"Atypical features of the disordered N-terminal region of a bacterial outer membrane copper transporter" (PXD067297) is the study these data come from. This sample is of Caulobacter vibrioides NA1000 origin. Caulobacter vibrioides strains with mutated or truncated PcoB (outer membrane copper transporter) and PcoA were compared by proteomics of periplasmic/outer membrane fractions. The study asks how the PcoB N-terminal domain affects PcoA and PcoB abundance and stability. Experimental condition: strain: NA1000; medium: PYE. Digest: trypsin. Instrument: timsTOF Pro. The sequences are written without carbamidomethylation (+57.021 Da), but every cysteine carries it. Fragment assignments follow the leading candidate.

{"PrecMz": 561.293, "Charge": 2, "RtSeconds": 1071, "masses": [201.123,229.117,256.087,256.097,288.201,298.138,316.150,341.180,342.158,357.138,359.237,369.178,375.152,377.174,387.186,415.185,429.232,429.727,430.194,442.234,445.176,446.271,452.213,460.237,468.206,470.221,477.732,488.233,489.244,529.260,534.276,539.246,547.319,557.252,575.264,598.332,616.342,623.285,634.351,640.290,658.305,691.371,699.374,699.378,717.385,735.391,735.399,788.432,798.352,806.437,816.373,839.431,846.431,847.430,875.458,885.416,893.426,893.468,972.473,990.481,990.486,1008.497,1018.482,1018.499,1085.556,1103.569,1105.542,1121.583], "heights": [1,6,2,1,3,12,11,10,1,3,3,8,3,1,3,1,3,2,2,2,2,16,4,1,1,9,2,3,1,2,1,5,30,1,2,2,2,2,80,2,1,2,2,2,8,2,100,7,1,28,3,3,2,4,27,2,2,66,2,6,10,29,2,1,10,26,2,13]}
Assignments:
m/z 201.123: a2
m/z 229.117: b2
m/z 288.201: y2
m/z 298.138: b3-H2O
m/z 316.150: b3
m/z 359.237: y3
m/z 369.178: b4-H2O
m/z 375.152: DSAT internal
m/z 387.186: b4
m/z 446.271: y4
m/z 460.237: a5
m/z 470.221: b5-H2O
m/z 488.233: b5
m/z 547.319: y5
m/z 557.252: b6-H2O
m/z 575.264: b6
m/z 616.342: y6-H2O
m/z 634.351: y6
m/z 658.305: b7-H2O
m/z 717.385: y7-H2O
m/z 735.399: y7
m/z 788.432: y8-H2O
m/z 806.437: y8
m/z 816.373: b9-H2O
m/z 875.458: y9-H2O
m/z 893.468: y9
m/z 990.486: y10-H2O
m/z 1008.497: y10
m/z 1121.583: parent
Candidate sequences: {"LDSATSTSALR": "almost certain, 99%"}
Modified residues: none
Elemental formula: C45H80N14O19
Theoretical neutral mass: 1120.5724 Da
Intensity explained: 80%
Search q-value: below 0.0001
Neutral mass: 1120.571 Da